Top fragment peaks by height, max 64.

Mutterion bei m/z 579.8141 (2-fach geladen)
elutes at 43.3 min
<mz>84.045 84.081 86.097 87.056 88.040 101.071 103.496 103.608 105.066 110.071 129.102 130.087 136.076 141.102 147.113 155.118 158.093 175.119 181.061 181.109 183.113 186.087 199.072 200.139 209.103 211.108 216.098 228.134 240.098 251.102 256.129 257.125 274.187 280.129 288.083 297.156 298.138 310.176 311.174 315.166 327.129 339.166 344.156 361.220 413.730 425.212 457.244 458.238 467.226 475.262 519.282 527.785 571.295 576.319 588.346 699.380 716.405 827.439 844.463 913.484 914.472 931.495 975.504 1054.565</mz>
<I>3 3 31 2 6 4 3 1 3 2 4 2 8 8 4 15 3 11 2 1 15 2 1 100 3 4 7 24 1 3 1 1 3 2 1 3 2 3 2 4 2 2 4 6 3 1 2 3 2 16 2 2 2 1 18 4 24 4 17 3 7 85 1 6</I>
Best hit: NISQQINSVR
Chance of being right: 99%
Other contenders: nothing close
Mods: none
Calculated monoisotopic mass: 1157.6153 Da
Matched intensity: 78%
Backbone bonds with an ion: 8 of 9
Observed mass: 1157.614 Da
Fragment matches: 175.119 y1, 274.187 y2, 361.220 y3, 475.262 y4, 588.346 y5, 716.405 y6, 844.463 y7, 931.495 y8, 228.134 b2, 315.166 b3, 158.093 y1-NH3, 458.238 y4-NH3, 699.380 y6-NH3, 827.439 y7-NH3, 413.730 y7-H2O²⁺, 913.484 y8-H2O, 914.472 y8-NH3, 211.108 b2-NH3, 297.156 b3-H2O, 298.138 b3-NH3, 425.212 b4-H2O, 87.056 a1, 200.139 a2, 216.098 int(SQ), 257.125 int(QQ), 344.156 int(SQQ), 457.244 int(ISQQ), 84.045 imm(Q-NH3), 86.097 imm(L/I), 101.071 imm(Q)

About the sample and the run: The sample derives from Segatella baroniae B14. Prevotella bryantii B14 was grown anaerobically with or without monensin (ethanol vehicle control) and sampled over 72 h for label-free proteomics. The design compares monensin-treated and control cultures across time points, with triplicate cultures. Experimental condition: strain: B14; material: cells; medium: M2-B. The protease used was trypsin. Which instrument and fragmentation? Q Exactive HF and HCD.